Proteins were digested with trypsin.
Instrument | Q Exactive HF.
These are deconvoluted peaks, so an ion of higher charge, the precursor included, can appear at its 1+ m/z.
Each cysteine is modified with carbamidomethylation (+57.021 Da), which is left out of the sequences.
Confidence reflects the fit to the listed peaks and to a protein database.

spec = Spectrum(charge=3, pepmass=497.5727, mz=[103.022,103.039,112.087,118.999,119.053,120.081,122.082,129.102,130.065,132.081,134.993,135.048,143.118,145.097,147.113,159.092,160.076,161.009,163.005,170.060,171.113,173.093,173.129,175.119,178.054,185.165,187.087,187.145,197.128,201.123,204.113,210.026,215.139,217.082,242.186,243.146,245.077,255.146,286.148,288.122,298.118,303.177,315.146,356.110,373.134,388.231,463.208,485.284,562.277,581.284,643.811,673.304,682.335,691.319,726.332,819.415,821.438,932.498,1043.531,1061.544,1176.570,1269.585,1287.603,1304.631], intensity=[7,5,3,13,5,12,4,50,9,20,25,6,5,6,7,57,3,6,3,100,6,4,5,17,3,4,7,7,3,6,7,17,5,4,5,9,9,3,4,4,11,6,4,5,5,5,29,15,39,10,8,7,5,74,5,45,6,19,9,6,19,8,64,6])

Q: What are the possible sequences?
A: WQDELKEVCQR (99%)

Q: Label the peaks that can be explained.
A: [(175.119, "y1"), (303.177, "y2"), (463.208, "y3"), (562.277, "y4"), (691.319, "y5"), (819.415, "y6"), (932.498, "y7"), (1061.544, "y8"), (1176.570, "y9"), (1304.631, "y10"), (315.146, "b2"), (286.148, "y2-NH3"), (673.304, "y5-H2O"), (1043.531, "y8-H2O"), (1287.603, "y10-NH3"), (643.811, "y10-H2O^2"), (298.118, "b2-NH3"), (217.082, "internal DE-CO"), (242.186, "internal LK"), (245.077, "internal DE"), (373.134, "internal QDE"), (112.087, "Imm-R-NH3"), (159.092, "Imm-W")]

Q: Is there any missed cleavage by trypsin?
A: 1, on the C-terminal side of K6.